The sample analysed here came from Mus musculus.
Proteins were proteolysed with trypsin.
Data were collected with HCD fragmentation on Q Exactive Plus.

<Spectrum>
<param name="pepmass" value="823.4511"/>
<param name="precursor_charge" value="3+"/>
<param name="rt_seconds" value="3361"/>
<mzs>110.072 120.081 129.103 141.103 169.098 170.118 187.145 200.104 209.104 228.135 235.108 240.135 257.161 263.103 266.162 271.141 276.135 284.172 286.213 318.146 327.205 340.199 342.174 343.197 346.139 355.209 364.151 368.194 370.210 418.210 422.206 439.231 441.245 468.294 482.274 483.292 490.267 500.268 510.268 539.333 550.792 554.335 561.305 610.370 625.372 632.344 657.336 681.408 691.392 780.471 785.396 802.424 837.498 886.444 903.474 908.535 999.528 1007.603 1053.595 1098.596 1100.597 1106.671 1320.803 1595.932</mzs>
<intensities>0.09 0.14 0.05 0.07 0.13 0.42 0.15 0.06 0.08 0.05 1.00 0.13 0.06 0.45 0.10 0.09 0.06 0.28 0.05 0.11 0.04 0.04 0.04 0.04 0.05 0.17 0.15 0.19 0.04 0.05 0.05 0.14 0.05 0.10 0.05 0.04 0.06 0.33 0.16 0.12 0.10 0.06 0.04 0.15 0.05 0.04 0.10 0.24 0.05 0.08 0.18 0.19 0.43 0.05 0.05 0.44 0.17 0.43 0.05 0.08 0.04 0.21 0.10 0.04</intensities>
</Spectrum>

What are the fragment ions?
284.172 (y2), 355.209 (y3), 468.294 (y4), 539.333 (y5), 610.370 (y6), 681.408 (y7), 780.471 (y8), 837.498 (y9), 908.535 (y10), 1007.603 (y11), 1106.671 (y12), 1320.803 (y13), 1595.932 (y15), 263.103 (b2), 364.151 (b3), 129.103 (y1-18), 266.162 (y2-18), 346.139 (b3-18), 235.108 (a2), 141.103 (int(PA-28)), 169.098 (int(PA)), 200.104 (int(AQ)), 209.104 (int(AH)), 228.135 (int(VAG)), 240.135 (int(PAA)), 271.141 (int(AAQ)), 276.135 (int(FQ)), 327.205 (int(VVAG)), 343.197 (int(QK(+86.04))), 368.194 (int(PAAQ)), 418.210 (int(QAAF)), 439.231 (int(PAAQA)), 490.267 (int(FQK(+86.04))), 510.268 (int(PAAQAA)), 561.305 (int(AFQK(+86.04))), 110.072 (imm(H)), 120.081 (imm(F))

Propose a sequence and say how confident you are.
#1 DFTPAAQAAFQK(+86.04)VVAGVAAALAHK	fairly high